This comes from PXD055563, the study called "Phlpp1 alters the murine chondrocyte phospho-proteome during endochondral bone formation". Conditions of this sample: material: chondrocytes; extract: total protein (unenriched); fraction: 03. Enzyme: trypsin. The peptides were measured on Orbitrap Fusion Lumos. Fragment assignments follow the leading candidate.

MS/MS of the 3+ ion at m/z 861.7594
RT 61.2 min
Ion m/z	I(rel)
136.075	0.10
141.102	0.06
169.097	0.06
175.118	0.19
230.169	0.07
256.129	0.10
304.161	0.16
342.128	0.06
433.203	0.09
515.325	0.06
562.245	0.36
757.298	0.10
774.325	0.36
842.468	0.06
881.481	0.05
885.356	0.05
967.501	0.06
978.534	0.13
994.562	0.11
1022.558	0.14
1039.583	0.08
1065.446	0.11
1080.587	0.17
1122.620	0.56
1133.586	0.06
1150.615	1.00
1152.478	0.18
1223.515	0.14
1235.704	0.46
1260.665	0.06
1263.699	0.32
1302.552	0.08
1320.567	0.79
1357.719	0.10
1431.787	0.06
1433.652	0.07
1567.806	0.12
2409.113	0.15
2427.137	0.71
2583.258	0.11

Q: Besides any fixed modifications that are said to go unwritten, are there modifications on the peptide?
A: Yes, it carries a TMTpro tag on the N-terminus.

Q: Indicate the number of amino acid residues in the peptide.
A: The peptide has 19 residues.

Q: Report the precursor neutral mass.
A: 2582.256 Da, which is the difference m/z − 1.00728 multiplied by 3.

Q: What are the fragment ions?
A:
y1	175.118
y2	304.161
y3	433.203
y4	562.245
y6	774.325
y8	1065.446
y9	1152.478
y10	1223.515
y11	1320.567
y12	1433.652
b6	1022.558
b7	1150.615
b8	1263.699
b10	1431.787
y6-NH3	757.298
y7-NH3	885.356
y11-H2O	1302.552
b2-NH3	515.325
b5-NH3	842.468
b7-NH3	1133.586
a6	994.562
a7	1122.620
a8	1235.704
p	2583.258
PA-CO internal	141.102
PA internal	169.097
PAS internal	256.129
PDE internal	342.128
immonium Y	136.075

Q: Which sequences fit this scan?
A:
* (tmtpro)-ARPETYQIPASYQPDEEER (0.99)

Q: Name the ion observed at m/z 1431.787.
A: m/z 1431.787 represents b10, namely the first 10 residues (ARPETYQIPA), charge 1+.

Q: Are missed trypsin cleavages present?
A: There are none.